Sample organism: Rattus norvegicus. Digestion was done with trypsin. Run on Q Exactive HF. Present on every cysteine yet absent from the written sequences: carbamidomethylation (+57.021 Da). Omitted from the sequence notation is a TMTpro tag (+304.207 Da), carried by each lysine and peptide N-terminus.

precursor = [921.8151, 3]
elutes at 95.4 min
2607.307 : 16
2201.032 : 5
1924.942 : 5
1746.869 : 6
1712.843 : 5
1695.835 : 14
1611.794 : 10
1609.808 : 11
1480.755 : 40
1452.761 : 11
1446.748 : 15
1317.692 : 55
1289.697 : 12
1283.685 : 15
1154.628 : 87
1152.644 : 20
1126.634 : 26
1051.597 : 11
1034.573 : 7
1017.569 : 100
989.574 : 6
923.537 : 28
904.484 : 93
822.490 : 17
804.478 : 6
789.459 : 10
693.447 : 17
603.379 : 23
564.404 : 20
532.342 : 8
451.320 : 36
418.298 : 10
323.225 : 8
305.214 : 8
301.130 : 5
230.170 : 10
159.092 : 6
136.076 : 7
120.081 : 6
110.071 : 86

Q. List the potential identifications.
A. INAWDLHYYMTQTEELK
Chance of being right: 99%
Runners-up: none found

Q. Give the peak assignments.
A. 110.071 [H immonium], 136.076 [Y immonium], 159.092 [W immonium], 301.130 [int. HY], 305.214 [cleaved tag], 418.298 [b(1)], 451.320 [y(1)], 532.342 [b(2)], 564.404 [y(2)], 603.379 [b(3)], 693.447 [y(3)], 789.459 [b(4)], 804.478 [y(4)-H2O], 822.490 [y(4)], 904.484 [b(5)], 923.537 [y(5)], 989.574 [a(6)], 1017.569 [b(6)], 1034.573 [y(6)-NH3], 1051.597 [y(6)], 1126.634 [a(7)], 1152.644 [y(7)], 1154.628 [b(7)], 1283.685 [y(8)], 1289.697 [a(8)], 1317.692 [b(8)], 1446.748 [y(9)], 1452.761 [a(9)], 1480.755 [b(9)], 1609.808 [y(10)], 1611.794 [b(10)], 1712.843 [b(11)], 1746.869 [y(11)]

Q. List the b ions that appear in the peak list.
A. b1, b2, b3, b4, b5, b6, b7, b8, b9, b10 and b11.

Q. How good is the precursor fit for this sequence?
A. The error is 0.0 ppm, given a calculated m/z of 921.8151.

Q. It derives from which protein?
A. Neurolysin, mitochondrial (Nln, P42676), residues 356 to 372.

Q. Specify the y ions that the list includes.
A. y1, y2, y3, y4, y5, y6, y7, y8, y9, y10 and y11.